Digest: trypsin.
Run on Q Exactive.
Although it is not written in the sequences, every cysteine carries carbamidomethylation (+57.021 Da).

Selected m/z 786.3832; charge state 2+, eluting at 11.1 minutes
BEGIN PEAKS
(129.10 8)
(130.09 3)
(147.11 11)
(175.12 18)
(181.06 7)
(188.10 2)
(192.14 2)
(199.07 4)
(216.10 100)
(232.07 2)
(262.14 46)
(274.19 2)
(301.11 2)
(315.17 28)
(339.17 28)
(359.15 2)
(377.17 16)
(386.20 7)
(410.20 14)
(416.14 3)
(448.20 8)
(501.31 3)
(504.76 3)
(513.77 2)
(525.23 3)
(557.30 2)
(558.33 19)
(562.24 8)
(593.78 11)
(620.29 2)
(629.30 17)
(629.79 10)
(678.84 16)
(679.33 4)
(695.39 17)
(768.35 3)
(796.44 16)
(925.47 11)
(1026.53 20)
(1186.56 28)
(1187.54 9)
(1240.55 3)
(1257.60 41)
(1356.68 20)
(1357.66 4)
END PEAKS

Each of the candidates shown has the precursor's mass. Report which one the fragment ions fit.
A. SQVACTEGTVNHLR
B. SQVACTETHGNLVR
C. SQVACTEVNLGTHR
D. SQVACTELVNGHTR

Option B, SQVACTETHGNLVR.

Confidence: near certain, 99%
Annotation: y(1) at 175.12, y(2) at 274.19, y(4) at 501.31, y(5) at 558.33, y(6) at 695.39, y(7) at 796.44, y(8) at 925.47, y(9) at 1026.53, y(9)++ at 513.77, y(10) at 1186.56, y(10)++ at 593.78, y(11) at 1257.60, y(11)++ at 629.30, y(12) at 1356.68, y(12)++ at 678.84, b(2) at 216.10, b(3) at 315.17, b(4) at 386.20, y(9)-H2O++ at 504.76, y(11)-H2O++ at 620.29, b(2)-NH3 at 199.07, a(2) at 188.10, internal AC at 232.07